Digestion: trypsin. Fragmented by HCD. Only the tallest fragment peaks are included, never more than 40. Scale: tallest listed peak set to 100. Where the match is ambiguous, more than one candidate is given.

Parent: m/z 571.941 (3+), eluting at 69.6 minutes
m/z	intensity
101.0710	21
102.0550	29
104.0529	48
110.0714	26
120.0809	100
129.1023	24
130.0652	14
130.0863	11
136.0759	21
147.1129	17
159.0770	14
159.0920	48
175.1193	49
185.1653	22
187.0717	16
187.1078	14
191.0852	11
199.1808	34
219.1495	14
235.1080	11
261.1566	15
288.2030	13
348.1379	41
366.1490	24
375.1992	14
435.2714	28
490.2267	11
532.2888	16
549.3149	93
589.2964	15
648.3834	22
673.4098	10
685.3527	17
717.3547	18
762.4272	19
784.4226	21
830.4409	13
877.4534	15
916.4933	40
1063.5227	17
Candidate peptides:
- MSFVWGEDNVNFLR - 99%
Modifications: none
Formula: C78H112N20O22S
Monoisotopic mass: 1712.7981 Da
Matched intensity: 61%
Measured neutral mass: 1712.801 Da
Specificity: one end was not made by the enzyme
Stretches of unproven order: M1-F3, V4-W5, G6-E7
What each peak is:
175.12,y1
288.20,y2
435.27,y3
549.31,y4
648.38,y5
762.43,y6
877.45,y7
1063.52,y9
366.15,b3
532.29,y4-NH3
348.14,b3-H2O
191.09,a2
159.08,internal GE-CO
187.07,internal GE
235.11,internal SF
102.06,Imm-E
104.05,Imm-M
120.08,Imm-F
159.09,Imm-W